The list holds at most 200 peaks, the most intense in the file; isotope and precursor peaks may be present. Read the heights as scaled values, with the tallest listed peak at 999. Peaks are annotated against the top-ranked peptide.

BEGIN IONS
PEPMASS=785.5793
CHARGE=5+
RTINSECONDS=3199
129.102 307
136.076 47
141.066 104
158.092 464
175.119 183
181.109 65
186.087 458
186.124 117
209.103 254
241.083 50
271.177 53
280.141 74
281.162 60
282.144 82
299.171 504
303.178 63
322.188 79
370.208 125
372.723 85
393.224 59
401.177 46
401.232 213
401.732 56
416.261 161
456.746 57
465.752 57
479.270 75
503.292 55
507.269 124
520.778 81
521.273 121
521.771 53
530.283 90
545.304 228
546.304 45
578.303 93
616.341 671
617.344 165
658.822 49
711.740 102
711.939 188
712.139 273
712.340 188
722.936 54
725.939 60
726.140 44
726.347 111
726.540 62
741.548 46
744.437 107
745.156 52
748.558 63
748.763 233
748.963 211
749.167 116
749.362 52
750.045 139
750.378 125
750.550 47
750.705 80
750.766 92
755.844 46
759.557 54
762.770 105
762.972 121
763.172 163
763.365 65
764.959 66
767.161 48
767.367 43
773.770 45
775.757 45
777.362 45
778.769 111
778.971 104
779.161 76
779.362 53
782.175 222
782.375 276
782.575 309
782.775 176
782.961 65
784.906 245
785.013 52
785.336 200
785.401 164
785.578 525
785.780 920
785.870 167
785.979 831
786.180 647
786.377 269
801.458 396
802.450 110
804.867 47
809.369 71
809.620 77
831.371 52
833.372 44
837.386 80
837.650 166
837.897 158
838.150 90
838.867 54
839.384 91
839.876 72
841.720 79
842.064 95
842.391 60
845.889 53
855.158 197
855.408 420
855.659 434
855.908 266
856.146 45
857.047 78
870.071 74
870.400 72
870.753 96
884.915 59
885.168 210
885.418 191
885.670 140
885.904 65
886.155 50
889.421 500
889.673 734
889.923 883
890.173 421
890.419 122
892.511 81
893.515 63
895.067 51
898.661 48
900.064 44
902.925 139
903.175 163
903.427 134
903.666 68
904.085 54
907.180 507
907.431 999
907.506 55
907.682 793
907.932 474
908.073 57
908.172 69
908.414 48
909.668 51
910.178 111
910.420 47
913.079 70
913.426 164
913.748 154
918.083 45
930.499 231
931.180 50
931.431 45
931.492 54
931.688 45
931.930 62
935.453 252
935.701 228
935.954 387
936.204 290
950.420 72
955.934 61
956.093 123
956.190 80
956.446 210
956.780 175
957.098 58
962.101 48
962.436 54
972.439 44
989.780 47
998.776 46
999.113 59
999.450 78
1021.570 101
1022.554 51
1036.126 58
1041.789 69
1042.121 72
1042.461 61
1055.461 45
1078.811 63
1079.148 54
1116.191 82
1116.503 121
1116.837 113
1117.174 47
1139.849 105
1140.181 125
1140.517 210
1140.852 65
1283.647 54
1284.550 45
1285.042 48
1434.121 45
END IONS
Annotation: 136.08 (immonium Y); 158.09 (a2+); 175.12 (y1+); 186.09 (b2+); 271.18 (a3+); 280.14 (AHA internal); 281.16 (b3-H2O+); 282.14 (b3-NH3+); 299.17 (b3+); 303.18 (y2+); 322.19 (LAH internal); 370.21 (b4+); 372.72 (y6++); 393.22 (ALAH internal); 401.23 (y7++); 401.73 (y7++ 13C); 416.26 (y3+); 456.75 (y8-H2O++); 465.75 (y8++); 479.27 (a5+); 507.27 (b5+); 520.78 (y9-H2O++); 521.27 (y9-NH3++); 521.77 (y9-NH3++ 13C); 545.30 (y4+); 546.30 (y4+ 13C); 578.30 (b6+); 616.34 (y5+); 617.34 (y5+ 13C); 658.82 (y11++); 744.44 (y6+); 748.56 (y31^5); 748.76 (y31^5 13C); 748.96 (y31^5 13C2); 749.17 (y31^5 13C3); 750.05 (y18+++); 750.38 (y18+++ 13C); 762.77 (y32^5); 762.97 (y32^5 13C); 763.17 (y32^5 13C2); 782.18 (precursor-NH3^5); 782.38 (precursor-NH3^5 13C); 782.58 (precursor-NH3^5 13C2); 782.78 (precursor-NH3^5 13C3); 785.58 (precursor^5); 785.78 (precursor^5 13C); 785.98 (precursor^5 13C2); 786.18 (precursor^5 13C3); 801.46 (y7+); 930.50 (y8+); 1116.19 (y27+++)
Likeliest peptide: NALAHALQSSRHDC[Carbamidomethyl]DLLREQYEEEQEGKAELQR
Match probability: 99%
Other candidates: -
Error: -0.4 ppm | Share of listed intensity explained: 35% | Residues the ladder does not order: L7-D15, L16-E22, E23-Q25

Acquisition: Sample organism: Homo sapiens. The sample: clinical group: histologically normal; time: fetal; material: liver; extract: basic reversed-phase peptide fractionation; method: basic reversed-phase fractionation, LTQ Orbitrap Elite; fraction: 05. The sample was digested using trypsin. Fragmentation method: HCD.